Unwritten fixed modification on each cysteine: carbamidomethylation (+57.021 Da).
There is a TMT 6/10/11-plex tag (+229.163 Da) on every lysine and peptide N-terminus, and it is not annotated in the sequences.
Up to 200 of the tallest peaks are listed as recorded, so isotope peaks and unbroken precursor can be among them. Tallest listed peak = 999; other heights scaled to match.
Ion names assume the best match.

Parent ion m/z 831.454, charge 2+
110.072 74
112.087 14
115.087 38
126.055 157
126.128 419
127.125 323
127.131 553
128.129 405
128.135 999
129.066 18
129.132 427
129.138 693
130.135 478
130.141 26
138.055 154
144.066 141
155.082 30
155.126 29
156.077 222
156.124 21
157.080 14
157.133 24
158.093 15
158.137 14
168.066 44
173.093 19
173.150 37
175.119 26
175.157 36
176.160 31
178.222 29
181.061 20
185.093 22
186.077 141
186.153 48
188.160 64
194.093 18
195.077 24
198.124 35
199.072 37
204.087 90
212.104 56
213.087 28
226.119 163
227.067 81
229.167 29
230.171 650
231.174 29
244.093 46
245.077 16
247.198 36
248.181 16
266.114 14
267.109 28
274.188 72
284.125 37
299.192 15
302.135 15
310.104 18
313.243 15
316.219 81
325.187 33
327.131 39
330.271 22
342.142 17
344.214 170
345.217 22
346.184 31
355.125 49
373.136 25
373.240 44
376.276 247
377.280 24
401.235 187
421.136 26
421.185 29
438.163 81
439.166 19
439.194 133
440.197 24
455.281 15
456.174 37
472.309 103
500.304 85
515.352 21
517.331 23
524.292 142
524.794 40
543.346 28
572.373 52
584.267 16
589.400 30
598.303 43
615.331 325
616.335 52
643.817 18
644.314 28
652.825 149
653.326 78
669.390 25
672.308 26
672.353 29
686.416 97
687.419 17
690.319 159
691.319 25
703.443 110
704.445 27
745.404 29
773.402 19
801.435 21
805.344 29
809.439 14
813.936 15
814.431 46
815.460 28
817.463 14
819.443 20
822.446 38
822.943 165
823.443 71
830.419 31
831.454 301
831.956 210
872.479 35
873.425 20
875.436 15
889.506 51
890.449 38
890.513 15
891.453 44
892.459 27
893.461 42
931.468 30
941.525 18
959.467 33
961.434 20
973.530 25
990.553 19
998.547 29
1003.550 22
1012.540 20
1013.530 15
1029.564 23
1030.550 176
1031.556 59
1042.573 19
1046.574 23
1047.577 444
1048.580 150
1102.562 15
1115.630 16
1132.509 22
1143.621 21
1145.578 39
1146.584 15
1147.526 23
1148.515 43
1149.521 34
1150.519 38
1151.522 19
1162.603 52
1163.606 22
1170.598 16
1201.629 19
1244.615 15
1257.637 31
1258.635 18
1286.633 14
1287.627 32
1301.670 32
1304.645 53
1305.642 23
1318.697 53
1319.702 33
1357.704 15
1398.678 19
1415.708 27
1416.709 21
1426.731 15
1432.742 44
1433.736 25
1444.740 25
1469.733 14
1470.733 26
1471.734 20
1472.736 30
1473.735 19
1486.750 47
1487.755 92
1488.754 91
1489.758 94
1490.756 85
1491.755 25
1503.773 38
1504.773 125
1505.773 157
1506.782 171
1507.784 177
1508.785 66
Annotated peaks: 376.276 y1 +K; 589.400 y3 +GR; 703.443 y4 +N; 889.506 y6 +GE; 990.553 y7 +T; 1047.577 y8 +G; 524.292 y8^2+; 1162.603 y9 +N[+0.9840]; 1318.697 y11 +GV; 344.214 b1 +N; 401.235 b2 +G; 500.304 b3 +V; 615.331 b4 +N[+0.9840]; 672.353 b5 +G; 773.402 b6 +T; 959.467 b8 +GE; 1286.633 b11 +NGR; 643.817 b11^2+; 515.352 y2-17; 572.373 y3-17; 686.416 y4-17; 815.460 y5-17; 872.479 y6-17; 973.530 y7-17; 1029.564 y8-18; 1030.550 y8-17; 1145.578 y9-17; 1301.670 y11-17; 598.303 b4-17; 316.219 a1; 373.240 a2; 472.309 a3; 745.404 a6; 931.468 a8; 1258.635 a11; 822.446 prec-18^2+; 822.943 prec-17^2+; 831.454 prec^2+; 112.087 immonium R-17; 230.171 whole tag; 126.128 reporter ion; 127.125 reporter ion; 127.131 reporter ion; 128.129 reporter ion; 128.135 reporter ion; 129.132 reporter ion; 129.138 reporter ion; 130.135 reporter ion; 130.141 reporter ion; 231.174 whole tag M+1; 345.217 b1 M+1; 377.280 y1 M+1; 524.794 y8^2+ M+1; 616.335 b4 M+1; 644.314 b11^2+ M+1; 687.419 y4-17 M+1; 704.445 y4 M+1; 823.443 prec-17^2+ M+1; 831.956 prec^2+ M+1; 890.513 y6 M+1; 1031.556 y8-17 M+1; 1048.580 y8 M+1; 1146.584 y9-17 M+1; 1163.606 y9 M+1; 1319.702 y11 M+1
Proposed sequence: NGVN[+0.9840]GTGENGRK
Posterior probability: 0.99
Elemental formula: C62[13C]8H118N20[15N]2O24 | Calculated monoisotopic mass: 1660.8898 Da | Bonds covered: 9 of 11 | Taxon: Mus musculus | Observed mass: 1660.893 Da

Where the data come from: Organism: Mus musculus. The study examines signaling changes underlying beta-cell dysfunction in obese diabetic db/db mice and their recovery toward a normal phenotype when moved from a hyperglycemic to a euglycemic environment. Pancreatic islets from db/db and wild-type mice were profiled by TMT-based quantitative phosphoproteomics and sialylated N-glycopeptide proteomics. The sample: strain: C57BL/6J; material: pancreatic islets.